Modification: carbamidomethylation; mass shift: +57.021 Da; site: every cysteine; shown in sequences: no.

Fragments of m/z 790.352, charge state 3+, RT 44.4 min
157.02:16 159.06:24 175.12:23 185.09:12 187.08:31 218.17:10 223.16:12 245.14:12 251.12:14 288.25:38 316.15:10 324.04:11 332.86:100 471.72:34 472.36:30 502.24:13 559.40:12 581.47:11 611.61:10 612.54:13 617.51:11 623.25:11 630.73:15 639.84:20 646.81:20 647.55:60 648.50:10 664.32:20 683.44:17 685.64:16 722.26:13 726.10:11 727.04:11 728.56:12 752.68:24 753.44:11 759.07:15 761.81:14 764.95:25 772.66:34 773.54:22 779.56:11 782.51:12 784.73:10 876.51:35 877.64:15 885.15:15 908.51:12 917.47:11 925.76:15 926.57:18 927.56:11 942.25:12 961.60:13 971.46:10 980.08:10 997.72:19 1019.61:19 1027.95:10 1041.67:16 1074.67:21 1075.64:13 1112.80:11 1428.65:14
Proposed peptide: DAEDAVYGRDGYDYDGYRLR
Posterior probability: 0.90
Competing matches: none in contention
PTMs: none; Theoretical neutral mass: 2368.0356 Da; Matched intensity: 35%; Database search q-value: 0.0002; Species: Mus musculus
Matched peaks: 157.02 is y1-H2O, 159.06 is a2, 175.12 is y1, 187.08 is b2, 288.25 is y2, 316.15 is b3, 332.86 is y5^2+, 471.72 is y7^2+, 502.24 is b5, 664.32 is y5, 685.64 is y17^3+, 728.56 is y18^3+, 779.56 is y6, 784.73 is precursor-H2O^3+, 885.15 is y14^2+, 942.25 is y7, 1027.95 is y17^2+, 1041.67 is b18^2+

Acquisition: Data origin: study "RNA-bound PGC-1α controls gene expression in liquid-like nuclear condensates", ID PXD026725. Sample source (organism): Mus musculus. Digest: trypsin. Low-resolution MS/MS; allow 0.5 m/z on fragment masses.